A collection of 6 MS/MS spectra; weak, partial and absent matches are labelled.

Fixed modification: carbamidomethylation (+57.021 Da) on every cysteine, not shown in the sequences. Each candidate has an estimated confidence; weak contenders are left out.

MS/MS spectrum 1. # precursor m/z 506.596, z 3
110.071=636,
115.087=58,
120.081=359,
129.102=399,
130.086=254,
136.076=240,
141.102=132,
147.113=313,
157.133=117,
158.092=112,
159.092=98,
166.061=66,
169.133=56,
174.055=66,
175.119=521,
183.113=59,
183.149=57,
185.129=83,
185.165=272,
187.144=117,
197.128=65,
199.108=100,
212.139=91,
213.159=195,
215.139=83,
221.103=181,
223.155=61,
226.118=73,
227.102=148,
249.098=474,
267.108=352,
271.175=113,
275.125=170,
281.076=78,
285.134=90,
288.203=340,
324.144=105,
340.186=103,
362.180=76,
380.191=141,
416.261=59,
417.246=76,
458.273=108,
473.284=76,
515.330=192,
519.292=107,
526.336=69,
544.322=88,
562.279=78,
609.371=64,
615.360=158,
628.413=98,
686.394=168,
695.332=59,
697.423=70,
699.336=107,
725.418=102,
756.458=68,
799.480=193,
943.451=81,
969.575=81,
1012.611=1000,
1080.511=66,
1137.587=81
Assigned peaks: {"y_1 +K": 147.113, "y_4 +HFM": 562.279, "y_5 +H": 699.336, "y_9": 1137.587, "b_2 +EH": 267.108, "b_3 +I": 380.191, "y_1-H2O": 129.102, "y_1-NH3": 130.086, "b_2-H2O": 249.098, "b_3-H2O": 362.180, "internal-IPE": 340.186, "imm(H)": 110.071, "imm(F)": 120.081}
Candidates:
1. EHIPELVHHFMK isolated at M+1 [high]
Calculated monoisotopic mass: 1515.7657 Da | From protein: Uncharacterized protein LOC118279217 (LOC118279217, A0A9R0DWW1) | Neutral mass: 1516.766 Da (M+1 peak) | Residues whose order the peaks leave open: E1-H2, P4-V7, H9-M11

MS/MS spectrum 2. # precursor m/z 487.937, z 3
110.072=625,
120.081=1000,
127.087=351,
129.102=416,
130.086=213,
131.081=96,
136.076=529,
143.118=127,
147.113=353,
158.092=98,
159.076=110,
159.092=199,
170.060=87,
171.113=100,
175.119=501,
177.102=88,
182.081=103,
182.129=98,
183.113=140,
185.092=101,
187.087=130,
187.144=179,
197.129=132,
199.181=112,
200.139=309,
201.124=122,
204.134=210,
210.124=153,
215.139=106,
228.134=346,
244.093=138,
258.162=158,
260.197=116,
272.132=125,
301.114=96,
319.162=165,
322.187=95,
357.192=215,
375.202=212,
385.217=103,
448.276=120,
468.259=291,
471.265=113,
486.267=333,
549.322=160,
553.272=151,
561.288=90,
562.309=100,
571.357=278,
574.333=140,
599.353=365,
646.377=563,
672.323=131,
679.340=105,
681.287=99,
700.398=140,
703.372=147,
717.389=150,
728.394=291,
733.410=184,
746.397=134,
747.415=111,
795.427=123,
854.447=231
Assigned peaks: {"y_1 +K": 147.113, "y_2 +L": 260.197, "y_4 +ST": 448.276, "y_5 +T": 549.322, "y_6 +P": 646.377, "y_7 +S": 733.410, "b_2 +RD": 272.132, "b_3 +L": 385.217, "b_4 +T": 486.267, "b_5 +L": 599.353, "b_6 +E": 728.394, "y_1-H2O": 129.102, "y_1-NH3": 130.086, "b_4-H2O": 468.259, "a_5": 571.357, "a_6": 700.398}
Candidates:
1. RDLTLESPTSTLK isolated at M+1 [very high]
Calculated monoisotopic mass: 1459.7882 Da | Neutral mass: 1460.789 Da (M+1 peak) | Residues whose order the peaks leave open: R1-D2, S10-T11

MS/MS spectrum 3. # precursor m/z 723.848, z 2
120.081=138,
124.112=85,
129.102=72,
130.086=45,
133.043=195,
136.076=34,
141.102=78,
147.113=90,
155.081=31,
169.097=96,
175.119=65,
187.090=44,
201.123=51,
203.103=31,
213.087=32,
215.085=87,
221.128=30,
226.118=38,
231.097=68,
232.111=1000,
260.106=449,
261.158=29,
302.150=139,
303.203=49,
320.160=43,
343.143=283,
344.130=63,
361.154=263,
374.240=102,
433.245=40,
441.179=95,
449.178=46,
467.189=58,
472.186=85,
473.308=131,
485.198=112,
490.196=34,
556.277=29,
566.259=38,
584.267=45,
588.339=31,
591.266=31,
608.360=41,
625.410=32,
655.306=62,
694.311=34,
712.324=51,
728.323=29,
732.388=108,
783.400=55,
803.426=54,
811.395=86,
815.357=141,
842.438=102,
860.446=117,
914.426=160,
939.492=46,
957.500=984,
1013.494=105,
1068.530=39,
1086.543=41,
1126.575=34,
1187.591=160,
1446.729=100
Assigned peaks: {"y_1 +K": 147.113, "y_3 +GV": 303.203, "y_4 +A": 374.240, "y_5 +V": 473.308, "y_6 +D": 588.339, "y_8 +GS": 732.388, "y_9 +A": 803.426, "y_10 +G": 860.446, "y_11 +P": 957.500, "y_12 +E": 1086.543, "y_13 +T": 1187.591, "b_2 +CV": 260.106, "b_3 +T": 361.154, "b_4 +E": 490.196, "y_1-H2O": 129.102, "y_1-NH3": 130.086, "y_10-H2O": 842.438, "y_11-H2O": 939.492, "y_12-H2O": 1068.530, "b_3-H2O": 343.143, "b_4-H2O": 472.186, "a_1": 133.043, "a_2": 232.111, "internal-PG": 155.081, "internal-VT": 201.123, "internal-TE-CO": 203.103, "internal-TE-H2O": 213.087, "internal-PGA": 226.118, "internal-TE": 231.097, "internal-PGAGSD": 485.198}
Candidates:
1. CVTEPGAGSDVAGVK [very high]
Calculated monoisotopic mass: 1445.6820 Da | Neutral mass: 1445.681 Da | Residues whose order the peaks leave open: C1-V2, G8-S9, G13-V14

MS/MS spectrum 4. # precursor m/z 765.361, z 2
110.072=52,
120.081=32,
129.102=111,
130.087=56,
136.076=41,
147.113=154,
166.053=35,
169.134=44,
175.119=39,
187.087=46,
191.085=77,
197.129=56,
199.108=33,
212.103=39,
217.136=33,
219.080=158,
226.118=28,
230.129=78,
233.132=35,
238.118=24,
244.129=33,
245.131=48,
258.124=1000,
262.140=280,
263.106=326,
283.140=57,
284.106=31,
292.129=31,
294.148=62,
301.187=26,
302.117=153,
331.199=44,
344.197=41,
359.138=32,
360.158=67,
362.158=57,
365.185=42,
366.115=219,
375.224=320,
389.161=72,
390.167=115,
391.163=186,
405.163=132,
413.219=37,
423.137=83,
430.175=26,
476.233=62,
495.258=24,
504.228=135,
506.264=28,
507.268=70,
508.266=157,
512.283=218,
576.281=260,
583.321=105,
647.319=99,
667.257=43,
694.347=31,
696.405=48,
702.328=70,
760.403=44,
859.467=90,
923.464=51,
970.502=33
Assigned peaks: {"y_1 +K": 147.113, "y_2 +M[+15.9949]": 294.148, "y_3 +A": 365.185, "y_5 +PN": 576.281, "y_6 +A": 647.319, "y_7 +L": 760.403, "y_8 +Y": 923.464, "b_3 +MAM[+31.9898]": 366.115, "y_1-H2O": 129.102, "y_1-NH3": 130.087, "y_3-CH4SO": 301.187, "y_5-CH4SO": 512.283, "y_6-CH4SO": 583.321, "y_7-CH4SO": 696.405, "y_8-CH4SO": 859.467, "imm(Y)": 136.076}
Candidates:
1. MAM[+31.9898]LQYLAPNAM[+15.9949]K [moderate]
2. M[+31.9898]AMLQYLAPNAM[+15.9949]K [very low]
Neutral mass: 1528.707 Da

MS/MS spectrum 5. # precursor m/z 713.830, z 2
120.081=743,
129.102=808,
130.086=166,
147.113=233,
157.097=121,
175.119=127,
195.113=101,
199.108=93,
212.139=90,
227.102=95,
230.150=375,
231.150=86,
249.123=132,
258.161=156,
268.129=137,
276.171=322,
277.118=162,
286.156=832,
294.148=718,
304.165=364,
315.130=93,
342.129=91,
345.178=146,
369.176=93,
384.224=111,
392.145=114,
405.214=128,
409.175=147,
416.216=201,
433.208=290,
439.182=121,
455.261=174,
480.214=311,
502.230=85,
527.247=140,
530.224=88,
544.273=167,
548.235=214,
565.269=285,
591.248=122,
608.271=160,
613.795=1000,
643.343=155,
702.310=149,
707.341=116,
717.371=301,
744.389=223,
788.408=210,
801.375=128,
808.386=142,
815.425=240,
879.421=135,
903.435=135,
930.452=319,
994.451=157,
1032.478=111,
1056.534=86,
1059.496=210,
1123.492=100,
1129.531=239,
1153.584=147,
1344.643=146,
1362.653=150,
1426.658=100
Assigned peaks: {"y_1 +K": 147.113, "y_2 +M[+15.9949]": 294.148, "y_3 +D": 409.175, "y_4 +A": 480.214, "y_5 +Q": 608.271, "y_6 +V": 707.341, "y_7 +T": 808.386, "y_8 +A": 879.421, "y_9 +D": 994.451, "y_10 +E": 1123.492, "b_1 +[+27.9949]-K": 157.097, "b_2 +F": 304.165, "b_3 +E": 433.208, "b_4 +D": 548.235, "y_1-NH3": 130.086, "y_2-CH4SO": 230.150, "y_2-NH3": 277.118, "y_3-CH4SO": 345.178, "y_3-NH3": 392.145, "y_4-CH4SO": 416.216, "y_5-CH4SO": 544.273, "y_5-NH3": 591.248, "y_6-CH4SO": 643.343, "y_7-CH4SO": 744.389, "y_8-CH4SO": 815.425, "y_9-CH4SO": 930.452, "y_10-CH4SO": 1059.496, "b_2-H2O": 286.156, "b_4-H2O": 530.224, "b_6-H2O": 702.310, "b_7-H2O": 801.375, "a_1": 129.102, "a_2": 276.171, "a_3": 405.214, "parent": 1426.658, "internal-QAD": 315.130, "imm(F)": 120.081, "y_2-CH4SO iso1": 231.150}
Candidates:
1. [+27.9949]-KFEDATVQADM[+15.9949]K [high]
Calculated monoisotopic mass: 1425.6446 Da | Neutral mass: 1425.645 Da | Residues whose order the peaks leave open: none

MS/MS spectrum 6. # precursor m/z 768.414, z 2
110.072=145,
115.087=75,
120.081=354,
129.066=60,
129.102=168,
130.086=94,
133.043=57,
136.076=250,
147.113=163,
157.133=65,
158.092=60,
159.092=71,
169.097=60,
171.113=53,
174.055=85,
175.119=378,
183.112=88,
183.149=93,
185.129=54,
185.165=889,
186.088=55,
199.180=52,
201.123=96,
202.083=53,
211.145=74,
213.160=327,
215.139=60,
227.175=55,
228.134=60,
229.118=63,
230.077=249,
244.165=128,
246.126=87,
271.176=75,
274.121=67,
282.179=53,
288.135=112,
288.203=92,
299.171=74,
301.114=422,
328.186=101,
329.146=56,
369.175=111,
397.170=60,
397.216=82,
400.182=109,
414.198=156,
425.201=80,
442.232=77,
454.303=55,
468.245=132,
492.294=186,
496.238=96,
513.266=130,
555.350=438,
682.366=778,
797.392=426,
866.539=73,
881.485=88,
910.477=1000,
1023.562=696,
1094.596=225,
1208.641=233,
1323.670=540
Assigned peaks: {"y_1 +R": 175.119, "y_2 +I": 288.203, "y_4 +GF": 492.294, "y_5 +W[+3.9949]": 682.366, "y_6 +D": 797.392, "y_7 +L": 910.477, "y_8 +I": 1023.562, "y_9 +A": 1094.596, "y_10 +N": 1208.641, "y_11 +D": 1323.670, "b_2 +LV": 213.160, "b_3 +D": 328.186, "b_4 +N": 442.232, "b_5 +A": 513.266, "y_1-NH3": 158.092, "y_2-NH3": 271.176, "b_4-NH3": 425.201, "b_5-NH3": 496.238, "a_2": 185.165, "internal-AI-CO": 157.133, "internal-AI": 185.129, "internal-NA": 186.088, "internal-IL-CO": 199.180, "internal-LD-CO": 201.123, "internal-DN-CO": 202.083, "internal-IL": 227.175, "internal-LD": 229.118, "internal-DN": 230.077, "internal-NAI": 299.171, "internal-DNA": 301.114, "internal-VDN": 329.146, "internal-VDNA": 400.182, "internal-DNAI": 414.198, "imm(F)": 120.081, "imm(W)": 159.092}
Candidates:
1. LVDNAILDW[+3.9949]GFIR [high]
Calculated monoisotopic mass: 1534.8144 Da | Neutral mass: 1534.813 Da | Residues whose order the peaks leave open: L1-V2, G10-F11

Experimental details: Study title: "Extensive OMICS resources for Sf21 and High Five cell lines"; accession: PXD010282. The study covers Spodoptera frugiperda and Trichoplusia ni. The protein sample was treated with trypsin for digestion. Multiply charged fragments may be listed at their singly charged m/z, since the data were charge-deconvoluted.